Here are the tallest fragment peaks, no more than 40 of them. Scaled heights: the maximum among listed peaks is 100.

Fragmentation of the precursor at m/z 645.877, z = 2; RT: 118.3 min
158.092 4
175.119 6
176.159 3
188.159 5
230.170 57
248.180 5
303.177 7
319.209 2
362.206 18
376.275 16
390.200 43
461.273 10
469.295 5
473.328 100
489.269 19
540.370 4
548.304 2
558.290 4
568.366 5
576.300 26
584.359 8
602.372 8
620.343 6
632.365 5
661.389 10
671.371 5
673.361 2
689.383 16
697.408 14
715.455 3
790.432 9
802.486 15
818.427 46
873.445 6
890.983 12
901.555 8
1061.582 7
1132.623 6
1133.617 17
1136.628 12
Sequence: (+229.16)-C(+57.02)VSLEPK(+229.16)
Match confidence: 99%
Close rivals: none
Elemental formula: C51[13C]8H101N11[15N]2O16S | Monoisotopic mass: 1289.7419 Da | Matched intensity: 76% | Protein: Protein unc-45 homolog A (UNC45A, Q9H3U1) | Order not fixed by the main ion series: none
Fragment matches:
230.170,whole tag
362.206,a1
376.275,y1
390.200,b1
461.273,a2
473.328,y2
489.269,b2
548.304,a3
558.290,b3-H2O
576.300,b3
584.359,y3-H2O
602.372,y3
661.389,a4
671.371,b4-H2O
689.383,b4
715.455,y4
790.432,a5
802.486,y5
818.427,b5
901.555,y6

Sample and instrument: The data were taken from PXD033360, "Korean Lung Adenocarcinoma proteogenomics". The sample was sourced from Homo sapiens. Experimental condition: material: lung tissue; clinical group: never-smoker lung adenocarcinoma without EGFR or ALK alteration; extract: tryptic peptides, high-pH reversed-phase fraction, global proteome; fraction: 1. The protein sample was treated with trypsin for digestion. Instrument used: Q Exactive. Fragmentation used: HCD.